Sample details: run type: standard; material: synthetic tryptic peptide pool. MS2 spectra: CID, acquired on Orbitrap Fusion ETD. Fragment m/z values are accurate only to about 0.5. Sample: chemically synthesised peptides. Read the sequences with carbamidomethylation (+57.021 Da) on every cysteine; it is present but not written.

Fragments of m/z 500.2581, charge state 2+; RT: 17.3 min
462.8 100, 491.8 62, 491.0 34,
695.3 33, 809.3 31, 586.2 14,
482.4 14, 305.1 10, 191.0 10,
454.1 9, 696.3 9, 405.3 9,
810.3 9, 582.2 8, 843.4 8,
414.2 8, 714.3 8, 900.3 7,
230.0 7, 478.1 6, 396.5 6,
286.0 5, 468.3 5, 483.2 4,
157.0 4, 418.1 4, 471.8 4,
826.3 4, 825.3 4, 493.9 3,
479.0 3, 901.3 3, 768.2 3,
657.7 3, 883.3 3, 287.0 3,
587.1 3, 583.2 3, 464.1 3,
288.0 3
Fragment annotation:
b2 157.0
y2 191.0
b3 286.0
y3 305.1
b8++ 405.3
b4 414.2
y4 418.1
b9++ 462.8
precursor-H2O++ 491.0
b6 582.2
b6 iso1 583.2
y6 586.2
y6 iso1 587.1
b7 695.3
y7 714.3
b8 809.3
b8 iso1 810.3
y8-H2O 825.3
y8-NH3 826.3
y8 843.4
y9-NH3 883.3
y9 900.3
y9 iso1 901.3
Possible peptides: {"VGEKPALNDG": "99%"}
Modified residues: none
Theoretical neutral mass: 998.5033 Da
Mass error: -1.6 ppm
Intensity explained: 69%
Backbone bonds with an ion: 8 of 9
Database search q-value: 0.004
Precursor neutral mass: 998.502 Da